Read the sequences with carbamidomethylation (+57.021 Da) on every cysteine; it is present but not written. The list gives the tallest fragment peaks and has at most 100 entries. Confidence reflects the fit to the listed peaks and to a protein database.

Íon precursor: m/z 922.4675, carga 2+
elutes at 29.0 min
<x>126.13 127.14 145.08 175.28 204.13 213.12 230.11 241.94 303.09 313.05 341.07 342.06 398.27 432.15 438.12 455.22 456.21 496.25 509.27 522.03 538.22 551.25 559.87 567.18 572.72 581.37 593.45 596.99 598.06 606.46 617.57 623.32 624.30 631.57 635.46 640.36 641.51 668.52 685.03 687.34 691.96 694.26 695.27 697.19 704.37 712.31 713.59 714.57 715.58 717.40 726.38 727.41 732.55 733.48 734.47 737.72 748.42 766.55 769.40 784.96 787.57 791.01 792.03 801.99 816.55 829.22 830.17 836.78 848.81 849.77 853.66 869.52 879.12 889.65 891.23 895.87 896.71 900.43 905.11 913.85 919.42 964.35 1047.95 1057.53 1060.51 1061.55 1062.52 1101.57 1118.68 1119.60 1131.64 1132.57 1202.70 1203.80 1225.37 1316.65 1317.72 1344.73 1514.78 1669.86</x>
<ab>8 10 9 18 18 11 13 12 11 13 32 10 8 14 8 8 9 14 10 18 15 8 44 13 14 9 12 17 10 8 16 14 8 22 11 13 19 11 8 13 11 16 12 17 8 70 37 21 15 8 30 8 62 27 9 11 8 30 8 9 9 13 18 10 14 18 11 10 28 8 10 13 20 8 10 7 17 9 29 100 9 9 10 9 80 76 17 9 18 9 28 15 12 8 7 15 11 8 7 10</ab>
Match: LQAGLQDTTEQAREGAR
Certainty: secure
PTMs: none | Chemical formula: C74H126N26O29 | Matched intensity: 24% | Measured neutral mass: 1842.920 Da | Residues whose order the peaks leave open: L1-Q2, G4-Q6, T8-E10, Q11-R13, G15-A16
Identified fragments: y1 (175.28) | y3 (303.09) | b3 (313.05) | y4 (432.15) | a5 (455.22) | y10 2+ (559.87) | b6-H2O (593.45) | y11 2+ (617.57) | y6-H2O (641.51) | b7 (726.38) | b7 iso1 (727.41) | y14 2+ (766.55) | y7 (787.57) | y15 2+ (801.99) | p-H2O 2+ (913.85) | b10 (1057.53) | y10 (1118.68) | y10 iso1 (1119.60) | y12-NH3 (1344.73) | y14-NH3 (1514.78) | b16 (1669.86)

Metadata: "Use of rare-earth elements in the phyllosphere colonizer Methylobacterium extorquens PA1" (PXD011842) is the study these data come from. The sample analysed here came from Methylorubrum extorquens PA1. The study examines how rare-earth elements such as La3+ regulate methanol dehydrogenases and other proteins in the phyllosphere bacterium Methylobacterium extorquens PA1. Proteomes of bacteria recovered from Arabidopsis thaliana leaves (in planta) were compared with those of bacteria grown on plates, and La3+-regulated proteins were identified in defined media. The digestion used trypsin. Acquisition details: instrument Orbitrap Fusion, fragmentation HCD. Low-resolution MS/MS; allow 0.5 m/z on fragment masses.